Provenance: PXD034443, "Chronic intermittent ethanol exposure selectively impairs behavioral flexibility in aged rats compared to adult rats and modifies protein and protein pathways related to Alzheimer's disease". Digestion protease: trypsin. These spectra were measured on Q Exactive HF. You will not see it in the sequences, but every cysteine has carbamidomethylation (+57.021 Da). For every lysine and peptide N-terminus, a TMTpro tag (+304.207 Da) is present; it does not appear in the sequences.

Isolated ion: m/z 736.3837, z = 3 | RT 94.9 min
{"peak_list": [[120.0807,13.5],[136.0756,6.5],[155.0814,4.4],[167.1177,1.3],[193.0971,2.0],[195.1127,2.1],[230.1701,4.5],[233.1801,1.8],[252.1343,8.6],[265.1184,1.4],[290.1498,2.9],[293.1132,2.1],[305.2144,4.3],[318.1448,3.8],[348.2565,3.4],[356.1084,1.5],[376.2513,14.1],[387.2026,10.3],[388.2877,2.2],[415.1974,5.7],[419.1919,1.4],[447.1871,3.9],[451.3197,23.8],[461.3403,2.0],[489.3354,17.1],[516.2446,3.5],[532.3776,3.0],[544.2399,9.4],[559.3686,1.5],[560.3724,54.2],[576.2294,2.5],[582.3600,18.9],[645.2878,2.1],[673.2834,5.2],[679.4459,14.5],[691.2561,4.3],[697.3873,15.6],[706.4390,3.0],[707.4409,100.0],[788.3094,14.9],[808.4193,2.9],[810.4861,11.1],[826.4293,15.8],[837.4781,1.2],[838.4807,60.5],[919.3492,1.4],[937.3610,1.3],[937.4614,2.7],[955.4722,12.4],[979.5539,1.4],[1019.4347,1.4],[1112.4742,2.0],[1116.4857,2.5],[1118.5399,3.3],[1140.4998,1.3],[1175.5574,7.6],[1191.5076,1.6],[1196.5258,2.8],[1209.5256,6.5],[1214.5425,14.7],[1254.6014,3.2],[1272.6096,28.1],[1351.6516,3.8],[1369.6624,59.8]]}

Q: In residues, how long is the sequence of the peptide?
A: A total of 14 residues.

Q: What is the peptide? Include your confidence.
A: ALAFMPPGYEEDMK
ID confidence: near certain, 99%
Alternatives: none close

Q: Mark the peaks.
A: 451.3197 is y1 | 582.3600 is y2 | 697.3873 is y3 | 826.4293 is y4 | 955.4722 is y5 | 1118.5399 is y6 | 1175.5574 is y7 | 1272.6096 is y8 | 1369.6624 is y9 | 376.2513 is b1 | 489.3354 is b2 | 560.3724 is b3 | 707.4409 is b4 | 838.4807 is b5 | 808.4193 is y4-H2O | 937.4614 is y5-H2O | 1254.6014 is y8-H2O | 1351.6516 is y9-H2O | 348.2565 is a1 | 461.3403 is a2 | 532.3776 is a3 | 679.4459 is a4 | 810.4861 is a5 | 155.0814 is internal PG | 167.1177 is internal PP-CO | 195.1127 is internal PP | 252.1343 is internal PPG | 265.1184 is internal YE-CO | 293.1132 is internal YE | 318.1448 is internal PGY | 415.1974 is internal PPGY | 447.1871 is internal PGYE | 544.2399 is internal PPGYE | 576.2294 is internal PGYEE | 673.2834 is internal PPGYEE | 691.2561 is internal PGYEED | 120.0807 is imm. F | 136.0756 is imm. Y | 305.2144 is intact tag

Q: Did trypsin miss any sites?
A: None were missed.

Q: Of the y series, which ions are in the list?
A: y1, y2, y3, y4, y5, y6, y7, y8 and y9.